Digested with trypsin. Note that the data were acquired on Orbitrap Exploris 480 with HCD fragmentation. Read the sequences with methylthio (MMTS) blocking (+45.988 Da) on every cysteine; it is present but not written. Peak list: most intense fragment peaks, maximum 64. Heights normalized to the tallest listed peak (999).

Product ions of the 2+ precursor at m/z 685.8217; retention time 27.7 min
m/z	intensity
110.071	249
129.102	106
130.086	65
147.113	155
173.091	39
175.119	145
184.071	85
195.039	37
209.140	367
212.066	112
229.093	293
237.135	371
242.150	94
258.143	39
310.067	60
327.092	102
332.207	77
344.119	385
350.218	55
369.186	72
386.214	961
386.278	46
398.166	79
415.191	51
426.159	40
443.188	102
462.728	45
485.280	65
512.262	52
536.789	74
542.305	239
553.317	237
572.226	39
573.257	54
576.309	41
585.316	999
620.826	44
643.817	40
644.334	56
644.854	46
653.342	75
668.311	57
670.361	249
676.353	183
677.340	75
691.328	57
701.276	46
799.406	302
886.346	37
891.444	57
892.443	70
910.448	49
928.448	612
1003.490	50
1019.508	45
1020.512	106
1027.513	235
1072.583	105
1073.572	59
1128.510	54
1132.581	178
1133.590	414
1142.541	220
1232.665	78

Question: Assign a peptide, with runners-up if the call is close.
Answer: NNDVEEQGVPNR (confidence 99%)

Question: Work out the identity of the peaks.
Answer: {"y3": 386.21, "y8": 928.45, "b3": 344.12, "y7": 799.41, "b2": 229.09, "y6": 670.36, "y5": 542.31, "y9": 1027.51, "y10": 1142.54, "y1": 175.12, "b2-NH3": 212.07, "b4": 443.19, "b3-NH3": 327.09, "y6-NH3": 653.34, "y3-NH3": 369.19, "y4": 485.28, "a4": 415.19, "b6": 701.28, "b4-NH3": 426.16, "b5": 572.23, "b8": 886.35}

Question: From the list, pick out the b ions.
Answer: b2, b3, b4, b5, b6 and b8.

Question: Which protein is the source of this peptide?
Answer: Golgi integral membrane protein 4 (Golim4, Q5BJK8), residues 610 to 621 (other genes whose proteins hold it: 1).

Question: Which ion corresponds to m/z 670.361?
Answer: The m/z 670.361 peak is y6, meaning the last 6 residues (QGVPNR), charge 1+.

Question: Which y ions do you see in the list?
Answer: y1, y3, y4, y5, y6, y7, y8, y9 and y10.